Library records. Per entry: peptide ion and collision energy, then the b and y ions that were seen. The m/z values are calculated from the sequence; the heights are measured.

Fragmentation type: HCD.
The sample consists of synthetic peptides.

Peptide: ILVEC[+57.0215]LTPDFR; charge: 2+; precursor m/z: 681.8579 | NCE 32
175.12	7	y1
227.18	100	b2
318.16	1	y5++
322.19	92	y2
326.24	13	b3
437.21	3	y3
454.72	4	y7++
455.29	4	b4
519.24	1	y8++
534.27	50	y4
568.77	1	y9++
615.32	3	b5
635.31	43	y5
728.40	1	b6
748.40	32	y6
829.45	1	b7
908.43	57	y7
1037.47	70	y8
1136.54	56	y9
1249.62	6	y10

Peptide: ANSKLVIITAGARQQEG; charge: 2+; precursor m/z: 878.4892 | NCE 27
186.09	8	b2
514.30	42	b5
613.37	56	b6
726.45	29	b7
745.36	36	y7
816.40	25	y8
917.44	59	y9
1030.53	87	y10
1143.61	100	y11
1242.68	77	y12
1355.76	22	y13

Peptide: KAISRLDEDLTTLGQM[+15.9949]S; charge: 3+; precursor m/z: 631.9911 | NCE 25
106.05	55	y1
253.09	73	y2
438.17	19	y4
514.77	14	b9++
551.25	9	y5
571.31	32	b10++
621.84	36	b11++
672.36	71	b12++
728.90	70	b13++
757.41	38	b14++
821.44	100	b15++
894.96	19	b16++